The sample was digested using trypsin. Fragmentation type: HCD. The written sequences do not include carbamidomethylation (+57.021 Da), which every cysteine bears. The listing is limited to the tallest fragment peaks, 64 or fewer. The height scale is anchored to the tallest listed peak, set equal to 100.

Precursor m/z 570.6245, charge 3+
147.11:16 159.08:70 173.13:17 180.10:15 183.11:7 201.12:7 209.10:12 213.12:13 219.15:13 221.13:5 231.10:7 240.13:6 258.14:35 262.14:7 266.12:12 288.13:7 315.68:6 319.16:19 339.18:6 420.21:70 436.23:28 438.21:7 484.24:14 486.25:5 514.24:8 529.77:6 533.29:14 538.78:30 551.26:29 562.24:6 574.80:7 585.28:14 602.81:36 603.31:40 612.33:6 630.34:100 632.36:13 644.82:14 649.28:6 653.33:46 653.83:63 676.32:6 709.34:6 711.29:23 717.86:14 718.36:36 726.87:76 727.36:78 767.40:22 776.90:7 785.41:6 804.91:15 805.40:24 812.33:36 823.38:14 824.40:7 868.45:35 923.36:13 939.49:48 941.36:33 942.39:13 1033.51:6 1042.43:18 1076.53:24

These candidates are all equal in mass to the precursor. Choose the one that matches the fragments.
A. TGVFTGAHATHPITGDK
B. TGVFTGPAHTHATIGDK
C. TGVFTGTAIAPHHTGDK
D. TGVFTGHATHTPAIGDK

A.

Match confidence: very high, 99%
Explained peaks:
m/z 147.11: y1
m/z 262.14: y2
m/z 319.16: y3
m/z 420.21: y4
m/z 533.29: y5
m/z 630.34: y6
m/z 315.68: y6²⁺
m/z 767.40: y7
m/z 868.45: y8
m/z 939.49: y9
m/z 538.78: y10²⁺
m/z 602.81: y12²⁺
m/z 653.33: y13²⁺
m/z 726.87: y14²⁺
m/z 804.91: y16²⁺
m/z 159.08: b2
m/z 258.14: b3
m/z 612.33: y6-H2O
m/z 529.77: y10-H2O²⁺
m/z 644.82: y13-NH3²⁺
m/z 717.86: y14-H2O²⁺
m/z 718.36: y14-NH3²⁺
m/z 240.13: b3-H2O
m/z 824.40: b9-H2O
m/z 209.10: int AH
m/z 266.12: int GAH
m/z 484.24: int PITGD
m/z 603.31: y12²⁺ isotope
m/z 653.83: y13²⁺ isotope
m/z 727.36: y14²⁺ isotope